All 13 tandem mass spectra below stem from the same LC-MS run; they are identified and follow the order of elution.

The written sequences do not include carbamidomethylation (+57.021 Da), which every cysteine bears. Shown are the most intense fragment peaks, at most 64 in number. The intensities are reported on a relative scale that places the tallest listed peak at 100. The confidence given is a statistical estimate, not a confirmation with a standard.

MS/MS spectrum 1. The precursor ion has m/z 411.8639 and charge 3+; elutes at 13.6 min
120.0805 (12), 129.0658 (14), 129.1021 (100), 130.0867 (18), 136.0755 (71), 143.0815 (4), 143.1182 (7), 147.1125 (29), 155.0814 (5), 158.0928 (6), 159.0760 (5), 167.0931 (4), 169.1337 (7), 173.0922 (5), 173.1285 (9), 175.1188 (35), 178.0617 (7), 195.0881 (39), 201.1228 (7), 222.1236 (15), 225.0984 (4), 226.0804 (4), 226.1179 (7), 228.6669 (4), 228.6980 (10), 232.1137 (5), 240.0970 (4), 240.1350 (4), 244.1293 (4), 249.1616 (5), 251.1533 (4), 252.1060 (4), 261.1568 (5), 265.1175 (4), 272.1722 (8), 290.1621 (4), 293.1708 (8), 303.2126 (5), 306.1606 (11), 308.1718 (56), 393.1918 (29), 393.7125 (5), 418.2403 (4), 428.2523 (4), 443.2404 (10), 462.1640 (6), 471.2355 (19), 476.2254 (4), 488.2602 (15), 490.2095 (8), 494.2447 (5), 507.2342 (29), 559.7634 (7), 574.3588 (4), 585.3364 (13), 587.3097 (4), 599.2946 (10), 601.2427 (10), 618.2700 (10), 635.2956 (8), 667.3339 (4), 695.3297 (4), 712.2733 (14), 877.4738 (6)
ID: GHLYQQNSMR
Assignment confidence: 0.99
Monoisotopic mass: 1232.5720 Da
Order not fixed by the main ion series: G1-H2
Matched peaks: y1 +R = 175.1188; y2 +M = 306.1606; y3 +S = 393.1918; y4 +N = 507.2342; y5 +Q = 635.2956; b2 +GH = 195.0881; b3 +L = 308.1718; b4 +Y = 471.2355; b5 +Q = 599.2946; y1-NH3 = 158.0928; y4-NH3 = 490.2095; y5-NH3 = 618.2700; b3-H2O = 290.1621; a2 = 167.0931; a4 = 443.2404; immonium Y = 136.0755

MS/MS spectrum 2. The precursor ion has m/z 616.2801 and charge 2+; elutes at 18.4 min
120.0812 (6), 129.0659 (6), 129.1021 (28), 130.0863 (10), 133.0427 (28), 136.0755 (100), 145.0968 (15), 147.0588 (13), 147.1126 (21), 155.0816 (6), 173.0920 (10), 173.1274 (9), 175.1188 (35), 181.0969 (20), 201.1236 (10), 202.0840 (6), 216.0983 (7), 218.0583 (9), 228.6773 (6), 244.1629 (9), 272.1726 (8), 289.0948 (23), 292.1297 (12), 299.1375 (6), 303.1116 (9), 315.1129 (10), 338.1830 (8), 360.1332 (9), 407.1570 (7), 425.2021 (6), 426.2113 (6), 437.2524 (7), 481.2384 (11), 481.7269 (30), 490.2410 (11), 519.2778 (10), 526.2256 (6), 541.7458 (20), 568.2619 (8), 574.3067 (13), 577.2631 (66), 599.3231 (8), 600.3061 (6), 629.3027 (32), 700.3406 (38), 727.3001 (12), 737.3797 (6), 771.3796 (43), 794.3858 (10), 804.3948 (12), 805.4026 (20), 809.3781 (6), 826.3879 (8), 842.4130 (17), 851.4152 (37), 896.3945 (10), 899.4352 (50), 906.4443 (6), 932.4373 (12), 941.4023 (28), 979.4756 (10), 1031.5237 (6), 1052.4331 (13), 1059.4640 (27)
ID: ATCGAAAGYYAR
Assignment confidence: 0.99
Monoisotopic mass: 1230.5452 Da
Order not fixed by the main ion series: A1-T2, G8-A11
Matched peaks: y1 +R = 175.1188; y5 = 629.3027; y6 +A = 700.3406; y7 +A = 771.3796; y8 +A = 842.4130; y9 +G = 899.4352; y10 +C = 1059.4640; b2 +AT = 173.0920; b2-H2O = 155.0816; b3-H2O = 315.1129; a2 = 145.0968; internal CGA = 289.0948; internal AGY = 292.1297; internal CGAA = 360.1332; immonium C(cam) = 133.0427; immonium Y = 136.0755

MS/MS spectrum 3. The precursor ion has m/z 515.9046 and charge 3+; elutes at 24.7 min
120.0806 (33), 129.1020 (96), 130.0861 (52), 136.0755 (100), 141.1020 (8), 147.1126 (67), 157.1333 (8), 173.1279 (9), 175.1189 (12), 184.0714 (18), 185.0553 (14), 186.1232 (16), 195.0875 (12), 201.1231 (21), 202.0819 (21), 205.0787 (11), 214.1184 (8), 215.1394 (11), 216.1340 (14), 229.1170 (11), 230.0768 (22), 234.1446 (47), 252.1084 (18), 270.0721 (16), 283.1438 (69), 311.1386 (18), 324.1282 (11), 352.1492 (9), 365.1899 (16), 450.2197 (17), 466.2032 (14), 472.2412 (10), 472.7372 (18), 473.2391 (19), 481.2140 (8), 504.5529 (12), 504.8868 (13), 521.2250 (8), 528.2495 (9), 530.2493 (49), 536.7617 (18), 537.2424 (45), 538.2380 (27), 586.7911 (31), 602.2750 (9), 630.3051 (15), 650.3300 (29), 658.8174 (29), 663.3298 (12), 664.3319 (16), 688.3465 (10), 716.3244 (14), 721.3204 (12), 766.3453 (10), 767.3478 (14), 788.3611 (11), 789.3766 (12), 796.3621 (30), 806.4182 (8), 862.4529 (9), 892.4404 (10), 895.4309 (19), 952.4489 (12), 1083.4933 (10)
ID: NDGSLDRPYYMSK
Assignment confidence: 0.99
Monoisotopic mass: 1544.6929 Da
Order not fixed by the main ion series: P8-Y9
Matched peaks: y1 +K = 147.1126; y2 +S = 234.1446; y3 +M = 365.1899; y4 +Y = 528.2495; y6 +PY = 788.3611; y7^2 +R = 472.7372; y8^2 +D = 530.2493; y9^2 +L = 586.7911; y10^2 +S = 630.3051; y11^2 +G = 658.8174; y12^2 +D = 716.3244; b2 +ND = 230.0768; y1-H2O = 129.1020; y1-NH3 = 130.0861; y2-H2O = 216.1340; b3-NH3 = 270.0721; a2 = 202.0819; immonium Y = 136.0755; y7^2 13C = 473.2391

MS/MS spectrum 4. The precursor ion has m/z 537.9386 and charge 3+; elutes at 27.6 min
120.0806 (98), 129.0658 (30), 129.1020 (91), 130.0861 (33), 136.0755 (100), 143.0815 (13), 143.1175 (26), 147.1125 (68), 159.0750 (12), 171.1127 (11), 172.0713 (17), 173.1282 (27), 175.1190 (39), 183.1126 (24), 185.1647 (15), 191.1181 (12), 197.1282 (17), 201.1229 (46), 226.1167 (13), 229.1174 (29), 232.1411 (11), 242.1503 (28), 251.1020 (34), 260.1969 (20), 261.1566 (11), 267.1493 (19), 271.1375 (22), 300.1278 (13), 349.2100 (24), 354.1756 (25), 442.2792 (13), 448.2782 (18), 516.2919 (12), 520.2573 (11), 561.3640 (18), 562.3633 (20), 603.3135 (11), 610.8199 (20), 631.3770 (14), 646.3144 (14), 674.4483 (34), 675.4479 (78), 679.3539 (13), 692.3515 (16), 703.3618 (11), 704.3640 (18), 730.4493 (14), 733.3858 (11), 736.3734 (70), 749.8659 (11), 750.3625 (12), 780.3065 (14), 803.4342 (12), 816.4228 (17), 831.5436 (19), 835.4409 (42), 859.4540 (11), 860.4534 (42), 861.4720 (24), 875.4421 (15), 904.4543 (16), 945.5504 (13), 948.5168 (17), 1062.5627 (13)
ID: IDYGTNSMVNKEIK
Assignment confidence: 0.99
Monoisotopic mass: 1610.7974 Da
Order not fixed by the main ion series: G4-T5, S7-M8, N10-E12
Matched peaks: y1 +K = 147.1125; y2 +I = 260.1969; y5 +NKE = 631.3770; y6 +V = 730.4493; y8 +SM = 948.5168; y9 +N = 1062.5627; y11^2 +GT = 610.8199; y12^2 +Y = 692.3515; y13^2 +D = 749.8659; b2 +ID = 229.1174; y1-H2O = 129.1020; y1-NH3 = 130.0861; a2 = 201.1229; immonium Y = 136.0755; y13^2 13C = 750.3625

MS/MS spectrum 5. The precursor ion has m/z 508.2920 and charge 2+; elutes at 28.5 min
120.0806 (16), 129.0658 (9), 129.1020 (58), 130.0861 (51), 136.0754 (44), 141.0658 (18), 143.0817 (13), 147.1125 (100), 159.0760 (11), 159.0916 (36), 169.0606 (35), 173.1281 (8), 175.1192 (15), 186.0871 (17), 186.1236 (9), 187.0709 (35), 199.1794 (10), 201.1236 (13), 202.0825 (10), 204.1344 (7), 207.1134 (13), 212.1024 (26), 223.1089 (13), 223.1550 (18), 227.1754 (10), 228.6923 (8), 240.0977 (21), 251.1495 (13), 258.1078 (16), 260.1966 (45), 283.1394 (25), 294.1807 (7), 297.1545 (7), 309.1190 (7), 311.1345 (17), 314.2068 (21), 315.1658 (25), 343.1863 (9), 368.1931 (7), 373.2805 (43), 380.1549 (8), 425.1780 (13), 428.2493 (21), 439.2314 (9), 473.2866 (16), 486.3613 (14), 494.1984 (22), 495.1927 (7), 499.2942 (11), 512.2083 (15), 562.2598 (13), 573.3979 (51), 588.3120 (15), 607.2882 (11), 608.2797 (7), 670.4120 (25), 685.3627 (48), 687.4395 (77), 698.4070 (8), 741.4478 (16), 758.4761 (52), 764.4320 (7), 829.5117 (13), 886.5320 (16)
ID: EGAANSILIK
Assignment confidence: 0.99
Monoisotopic mass: 1014.5710 Da
Order not fixed by the main ion series: none
Matched peaks: y1 +K = 147.1125; y2 +I = 260.1966; y3 +L = 373.2805; y4 +I = 486.3613; y5 +S = 573.3979; y6 +N = 687.4395; y7 +A = 758.4761; y8 +A = 829.5117; y9 +G = 886.5320; b2 +EG = 187.0709; b3 +A = 258.1078; y1-H2O = 129.1020; y1-NH3 = 130.0861; y6-NH3 = 670.4120; y7-NH3 = 741.4478; b2-H2O = 169.0606; b3-H2O = 240.0977; b4-H2O = 311.1345; b5-H2O = 425.1780; b6-H2O = 512.2083; a2 = 159.0760; internal GA = 129.0658; internal AA = 143.0817; internal SI-CO = 173.1281; internal AN = 186.0871; internal IL-CO = 199.1794; internal SI = 201.1236; internal NS = 202.0825; internal IL = 227.1754; internal NSI-H2O = 297.1545; internal SIL = 314.2068; internal NSI = 315.1658; internal NSIL = 428.2493

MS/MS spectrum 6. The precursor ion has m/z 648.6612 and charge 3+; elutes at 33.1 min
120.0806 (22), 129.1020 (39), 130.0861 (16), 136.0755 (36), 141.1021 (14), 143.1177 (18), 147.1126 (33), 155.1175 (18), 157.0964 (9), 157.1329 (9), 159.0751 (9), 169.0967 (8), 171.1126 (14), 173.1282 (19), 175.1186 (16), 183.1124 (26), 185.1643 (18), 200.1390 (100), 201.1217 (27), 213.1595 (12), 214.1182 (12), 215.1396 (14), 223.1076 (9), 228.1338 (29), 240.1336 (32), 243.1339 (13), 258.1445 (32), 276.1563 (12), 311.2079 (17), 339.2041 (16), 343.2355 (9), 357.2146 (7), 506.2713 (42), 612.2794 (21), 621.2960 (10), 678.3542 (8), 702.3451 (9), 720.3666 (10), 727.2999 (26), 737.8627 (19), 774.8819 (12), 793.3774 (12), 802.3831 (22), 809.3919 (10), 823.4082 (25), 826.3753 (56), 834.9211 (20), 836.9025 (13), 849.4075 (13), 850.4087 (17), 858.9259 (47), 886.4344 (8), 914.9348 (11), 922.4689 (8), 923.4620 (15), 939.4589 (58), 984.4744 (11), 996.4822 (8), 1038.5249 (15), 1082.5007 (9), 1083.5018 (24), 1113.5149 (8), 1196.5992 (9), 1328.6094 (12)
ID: NILEASYNTRYETIEK
Assignment confidence: 0.90
Monoisotopic mass: 1942.9636 Da
Order not fixed by the main ion series: N1-I2, S6-I14
Matched peaks: y1 +K = 147.1126; y2 +E = 276.1563; y11^2 = 702.3451; y12^2 +A = 737.8627; y13^2 +E = 802.3831; y14^2 +L = 858.9259; b2 +NI = 228.1338; b14^2 = 834.9211; y1-H2O = 129.1020; y1-NH3 = 130.0861; y2-H2O = 258.1445; y13-H2O^2 = 793.3774; y14-NH3^2 = 850.4087; a2 = 200.1390; immonium Y = 136.0755

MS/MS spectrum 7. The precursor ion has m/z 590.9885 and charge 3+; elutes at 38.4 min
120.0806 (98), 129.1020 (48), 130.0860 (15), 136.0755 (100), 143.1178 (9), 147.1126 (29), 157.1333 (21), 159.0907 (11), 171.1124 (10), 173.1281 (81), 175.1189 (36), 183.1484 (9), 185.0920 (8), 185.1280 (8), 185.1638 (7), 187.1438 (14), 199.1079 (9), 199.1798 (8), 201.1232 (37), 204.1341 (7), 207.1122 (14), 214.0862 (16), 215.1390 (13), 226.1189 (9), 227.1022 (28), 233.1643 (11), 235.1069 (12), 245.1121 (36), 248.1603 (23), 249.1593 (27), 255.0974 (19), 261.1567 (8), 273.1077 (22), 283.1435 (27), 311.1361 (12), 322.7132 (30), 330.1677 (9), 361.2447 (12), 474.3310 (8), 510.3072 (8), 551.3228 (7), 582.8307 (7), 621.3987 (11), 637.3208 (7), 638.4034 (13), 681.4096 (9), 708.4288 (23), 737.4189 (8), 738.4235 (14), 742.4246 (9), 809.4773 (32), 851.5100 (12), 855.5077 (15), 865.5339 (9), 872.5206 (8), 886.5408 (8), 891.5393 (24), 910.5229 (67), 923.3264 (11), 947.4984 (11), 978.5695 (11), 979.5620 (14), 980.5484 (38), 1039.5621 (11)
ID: LYGPTNFSPIINHVAK
Assignment confidence: 0.90
Monoisotopic mass: 1769.9465 Da
Order not fixed by the main ion series: L1-F7, P9-I10, I11-A15
Matched peaks: y1 +K = 147.1126; y6 = 681.4096; y8 +PI = 891.5393; y9 +S = 978.5695; y1-H2O = 129.1020; y1-NH3 = 130.0860; y2-NH3 = 201.1232; a2 = 249.1593; immonium F = 120.0806; immonium Y = 136.0755

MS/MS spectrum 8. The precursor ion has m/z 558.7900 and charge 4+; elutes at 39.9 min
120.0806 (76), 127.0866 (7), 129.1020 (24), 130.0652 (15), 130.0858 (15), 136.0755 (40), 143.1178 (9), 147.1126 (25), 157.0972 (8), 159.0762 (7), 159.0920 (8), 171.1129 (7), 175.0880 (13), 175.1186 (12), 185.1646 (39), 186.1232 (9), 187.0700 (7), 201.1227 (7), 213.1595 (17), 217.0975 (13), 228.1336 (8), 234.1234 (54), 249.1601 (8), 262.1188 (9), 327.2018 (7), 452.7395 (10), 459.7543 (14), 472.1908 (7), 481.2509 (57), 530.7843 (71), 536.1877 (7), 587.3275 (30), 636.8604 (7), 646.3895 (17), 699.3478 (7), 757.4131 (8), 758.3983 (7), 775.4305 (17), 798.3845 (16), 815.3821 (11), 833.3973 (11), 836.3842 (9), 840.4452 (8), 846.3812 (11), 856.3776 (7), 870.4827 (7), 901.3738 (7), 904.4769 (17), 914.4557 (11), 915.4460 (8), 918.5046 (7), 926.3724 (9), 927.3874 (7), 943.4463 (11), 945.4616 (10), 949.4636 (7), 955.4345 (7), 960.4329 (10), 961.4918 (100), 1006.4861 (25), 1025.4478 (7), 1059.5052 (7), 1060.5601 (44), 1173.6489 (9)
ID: NFGNHYLNVLVGEETRLEK
Assignment confidence: 0.99
Monoisotopic mass: 2231.1335 Da
Order not fixed by the main ion series: N1-F2, G3-L7, T15-E18
Matched peaks: y1 +K = 147.1126; y5 = 646.3895; y6 +E = 775.4305; y7 +E = 904.4769; y7^2 = 452.7395; y8 +G = 961.4918; y8^2 = 481.2509; y9 +V = 1060.5601; y9^2 = 530.7843; y10 +L = 1173.6489; y10^2 = 587.3275; y11^2 +V = 636.8604; b2 +NF = 262.1188; b7 = 846.3812; b8 +N = 960.4329; b9 +V = 1059.5052; y1-H2O = 129.1020; y1-NH3 = 130.0858; y6-H2O = 757.4131; y6-NH3 = 758.3983; a2 = 234.1234; internal VG = 157.0972; internal GE-CO = 159.0762; internal VL-CO = 185.1646; internal GE = 187.0700; internal VL = 213.1595; internal LN = 228.1336; internal LNV = 327.2018; internal GNHY = 472.1908; immonium F = 120.0806; immonium Y = 136.0755

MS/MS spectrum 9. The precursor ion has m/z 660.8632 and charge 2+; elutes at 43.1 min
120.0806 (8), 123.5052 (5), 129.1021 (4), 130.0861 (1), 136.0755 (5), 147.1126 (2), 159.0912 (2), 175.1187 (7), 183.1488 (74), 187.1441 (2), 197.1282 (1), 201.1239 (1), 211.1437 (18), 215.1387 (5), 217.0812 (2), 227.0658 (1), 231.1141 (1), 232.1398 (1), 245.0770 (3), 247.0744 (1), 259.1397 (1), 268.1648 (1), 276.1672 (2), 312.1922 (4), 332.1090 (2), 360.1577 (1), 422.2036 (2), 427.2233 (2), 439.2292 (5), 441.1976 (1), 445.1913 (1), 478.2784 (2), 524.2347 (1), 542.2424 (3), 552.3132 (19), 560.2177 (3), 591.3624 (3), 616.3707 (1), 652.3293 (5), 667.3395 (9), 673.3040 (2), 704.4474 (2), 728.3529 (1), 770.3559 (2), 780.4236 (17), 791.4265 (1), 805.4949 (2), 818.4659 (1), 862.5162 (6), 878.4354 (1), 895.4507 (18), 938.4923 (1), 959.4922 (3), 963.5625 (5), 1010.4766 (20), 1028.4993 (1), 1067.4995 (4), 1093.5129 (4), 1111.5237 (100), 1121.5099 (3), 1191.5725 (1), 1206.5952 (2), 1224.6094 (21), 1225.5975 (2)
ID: EDLTGTILFVGR
Assignment confidence: 0.90
Monoisotopic mass: 1319.7085 Da
Order not fixed by the main ion series: E1-D2, F9-V10
Matched peaks: y1 +R = 175.1187; y2 +G = 232.1398; y4 +FV = 478.2784; y5 +L = 591.3624; y6 +I = 704.4474; y7 +T = 805.4949; y8 +G = 862.5162; y9 +T = 963.5625; b2 +ED = 245.0770; b2-H2O = 227.0658; b4-H2O = 441.1976; a2 = 217.0812; immonium F = 120.0806

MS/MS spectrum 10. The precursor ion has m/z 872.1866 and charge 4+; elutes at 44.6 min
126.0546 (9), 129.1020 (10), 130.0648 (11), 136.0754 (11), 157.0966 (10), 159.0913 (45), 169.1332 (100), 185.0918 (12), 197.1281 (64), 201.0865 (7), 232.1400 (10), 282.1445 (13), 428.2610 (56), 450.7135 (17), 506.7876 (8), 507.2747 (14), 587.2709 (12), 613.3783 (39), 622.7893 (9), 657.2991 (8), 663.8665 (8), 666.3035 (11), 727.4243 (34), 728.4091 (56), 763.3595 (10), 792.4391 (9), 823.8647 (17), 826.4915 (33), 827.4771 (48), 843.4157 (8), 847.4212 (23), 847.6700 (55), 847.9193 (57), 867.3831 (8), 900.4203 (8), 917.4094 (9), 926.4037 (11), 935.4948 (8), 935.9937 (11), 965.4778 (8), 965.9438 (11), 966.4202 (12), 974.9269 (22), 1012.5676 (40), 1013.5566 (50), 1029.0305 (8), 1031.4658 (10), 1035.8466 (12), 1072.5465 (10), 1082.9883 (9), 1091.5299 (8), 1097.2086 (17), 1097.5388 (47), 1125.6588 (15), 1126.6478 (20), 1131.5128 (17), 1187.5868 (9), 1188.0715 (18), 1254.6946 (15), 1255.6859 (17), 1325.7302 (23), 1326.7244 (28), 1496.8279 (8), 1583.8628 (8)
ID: VPPSPDTPAHLCASWESASGIAELWVNGKPVGR
Assignment confidence: 0.90
Monoisotopic mass: 3484.7198 Da
Order not fixed by the main ion series: P3-S4, P5-L11, C12-W15, E16-I21, G28-K29, P30-V31, G32-R33
Matched peaks: y2 +GR = 232.1400; y4 +PV = 428.2610; y6 +GK = 613.3783; y7 +N = 727.4243; y8 +V = 826.4915; y9 +W = 1012.5676; y9^2 = 506.7876; y10 +L = 1125.6588; y11 +E = 1254.6946; y12 +A = 1325.7302; y18^2 = 935.4948; y22^2 = 1187.5868; y29^3 = 1035.8466; y31^3 +PS = 1097.2086; y32^4 +P = 847.4212; b2 +VP = 197.1281; a2 = 169.1332; internal PPS = 282.1445; immonium W = 159.0913; y32^4 13C = 847.6700; y32^4 13C2 = 847.9193; y18^2 13C = 935.9937; y31^3 13C = 1097.5388; y12 13C = 1326.7244

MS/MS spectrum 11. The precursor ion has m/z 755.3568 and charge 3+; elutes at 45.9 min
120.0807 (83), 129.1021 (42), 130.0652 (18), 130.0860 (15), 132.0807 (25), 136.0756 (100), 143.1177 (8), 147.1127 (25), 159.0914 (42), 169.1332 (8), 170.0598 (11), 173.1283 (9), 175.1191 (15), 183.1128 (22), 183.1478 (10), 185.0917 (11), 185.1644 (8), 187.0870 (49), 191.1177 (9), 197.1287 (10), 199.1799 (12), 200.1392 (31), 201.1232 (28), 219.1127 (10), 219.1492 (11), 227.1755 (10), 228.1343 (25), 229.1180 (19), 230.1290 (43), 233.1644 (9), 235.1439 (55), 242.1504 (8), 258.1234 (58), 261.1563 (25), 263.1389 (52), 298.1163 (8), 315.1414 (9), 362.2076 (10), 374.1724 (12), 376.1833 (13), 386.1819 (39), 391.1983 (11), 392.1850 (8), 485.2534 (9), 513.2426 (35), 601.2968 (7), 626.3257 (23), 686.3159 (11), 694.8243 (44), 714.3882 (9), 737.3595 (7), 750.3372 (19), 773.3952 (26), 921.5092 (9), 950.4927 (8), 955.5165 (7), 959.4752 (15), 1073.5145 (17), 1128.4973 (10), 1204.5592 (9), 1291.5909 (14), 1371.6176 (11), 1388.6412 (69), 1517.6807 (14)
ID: AWQVYVEPSMNWFLHDNK
Assignment confidence: 0.99
Monoisotopic mass: 2263.0521 Da
Order not fixed by the main ion series: A1-W2, Y5-V6
Matched peaks: y1 +K = 147.1127; y2 +N = 261.1563; y3 +D = 376.1833; y4 +H = 513.2426; y5 +L = 626.3257; y6 +F = 773.3952; y7 +W = 959.4752; y8 +N = 1073.5145; y9 +M = 1204.5592; y10 +S = 1291.5909; y11 +P = 1388.6412; y11^2 = 694.8243; y12 +E = 1517.6807; b2 +AW = 258.1234; b3 +Q = 386.1819; b4 +V = 485.2534; y1-H2O = 129.1021; y1-NH3 = 130.0860; y11-NH3 = 1371.6176; y11-NH3^2 = 686.3159; y12-H2O^2 = 750.3372; a2 = 230.1290; internal PS = 185.0917; internal QV-CO = 200.1392; internal VE-CO = 201.1232; internal QV = 228.1343; internal VE = 229.1180; internal VY-CO = 235.1439; internal VY = 263.1389; internal VYV = 362.2076; internal YVE-H2O = 374.1724; internal QVY = 391.1983; internal YVE = 392.1850; immonium F = 120.0807; immonium Y = 136.0756; immonium W = 159.0914

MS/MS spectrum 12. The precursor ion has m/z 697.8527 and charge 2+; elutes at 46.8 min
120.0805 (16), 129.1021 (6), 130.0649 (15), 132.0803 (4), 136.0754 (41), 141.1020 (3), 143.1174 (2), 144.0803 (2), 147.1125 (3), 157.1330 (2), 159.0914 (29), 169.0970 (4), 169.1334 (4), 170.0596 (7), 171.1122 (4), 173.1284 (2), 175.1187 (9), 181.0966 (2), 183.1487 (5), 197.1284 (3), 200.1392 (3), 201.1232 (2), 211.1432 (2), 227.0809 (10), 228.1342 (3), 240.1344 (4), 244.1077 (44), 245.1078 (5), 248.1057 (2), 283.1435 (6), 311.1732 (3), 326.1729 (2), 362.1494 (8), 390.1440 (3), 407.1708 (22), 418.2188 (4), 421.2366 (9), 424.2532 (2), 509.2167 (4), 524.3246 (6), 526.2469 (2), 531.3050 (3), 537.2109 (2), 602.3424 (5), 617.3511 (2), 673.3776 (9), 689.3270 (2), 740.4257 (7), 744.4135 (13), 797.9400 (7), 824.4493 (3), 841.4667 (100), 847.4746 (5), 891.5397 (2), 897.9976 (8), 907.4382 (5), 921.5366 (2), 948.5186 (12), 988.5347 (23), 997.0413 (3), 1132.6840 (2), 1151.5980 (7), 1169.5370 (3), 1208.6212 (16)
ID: WGYFPAAALGWR
Assignment confidence: 0.99
Monoisotopic mass: 1393.6931 Da
Order not fixed by the main ion series: G10-W11
Matched peaks: y1 +R = 175.1187; y3 +GW = 418.2188; y4 +L = 531.3050; y5 +A = 602.3424; y6 +A = 673.3776; y7 +A = 744.4135; y8 +P = 841.4667; y8^2 = 421.2366; y9 +F = 988.5347; y10 +Y = 1151.5980; y11 +G = 1208.6212; b2 +WG = 244.1077; b3 +Y = 407.1708; internal PA-CO = 141.1020; internal LG-CO = 143.1174; internal PA = 169.0970; internal LG = 171.1122; internal PAA = 240.1344; internal PAAA = 311.1732; internal PAAAL = 424.2532; immonium F = 120.0805; immonium Y = 136.0754; immonium W = 159.0914

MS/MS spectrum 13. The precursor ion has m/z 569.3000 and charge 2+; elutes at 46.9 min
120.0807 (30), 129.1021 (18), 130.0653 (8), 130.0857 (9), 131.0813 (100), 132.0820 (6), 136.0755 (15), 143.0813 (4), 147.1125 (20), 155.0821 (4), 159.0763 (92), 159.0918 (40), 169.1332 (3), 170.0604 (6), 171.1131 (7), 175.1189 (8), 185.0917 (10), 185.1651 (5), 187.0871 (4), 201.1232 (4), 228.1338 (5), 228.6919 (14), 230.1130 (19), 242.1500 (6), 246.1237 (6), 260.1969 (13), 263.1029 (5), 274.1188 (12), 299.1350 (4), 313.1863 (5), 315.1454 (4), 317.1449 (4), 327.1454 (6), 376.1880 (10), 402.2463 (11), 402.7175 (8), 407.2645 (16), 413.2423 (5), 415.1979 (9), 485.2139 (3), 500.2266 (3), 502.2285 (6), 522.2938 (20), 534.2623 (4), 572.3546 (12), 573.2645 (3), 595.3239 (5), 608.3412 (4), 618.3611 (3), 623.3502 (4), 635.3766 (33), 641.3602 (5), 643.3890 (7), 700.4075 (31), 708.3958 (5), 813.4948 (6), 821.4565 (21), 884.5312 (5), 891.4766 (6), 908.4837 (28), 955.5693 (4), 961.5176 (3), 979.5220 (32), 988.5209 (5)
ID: SAASWLDFLK
Assignment confidence: 0.99
Monoisotopic mass: 1136.5866 Da
Order not fixed by the main ion series: S1-A2
Matched peaks: y1 +K = 147.1125; y2 +L = 260.1969; y3 +F = 407.2645; y4 +D = 522.2938; y5 +L = 635.3766; y6 +W = 821.4565; y7 +S = 908.4837; y8 +A = 979.5220; b2 +SA = 159.0763; b3 +A = 230.1130; b4 +S = 317.1449; y1-H2O = 129.1021; y1-NH3 = 130.0857; y6-NH3^2 = 402.7175; y8-H2O = 961.5176; b4-H2O = 299.1350; b5-H2O = 485.2139; a2 = 131.0813; internal AA = 143.0813; internal SW-CO = 246.1237; internal DF = 263.1029; internal SW = 274.1188; internal LDF = 376.1880; internal WLD = 415.1979; internal SWLD = 502.2285; immonium F = 120.0807; immonium W = 159.0918

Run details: The proteins were cleaved with trypsin. Fragmentation was carried out by HCD, with Q Exactive HF as the instrument.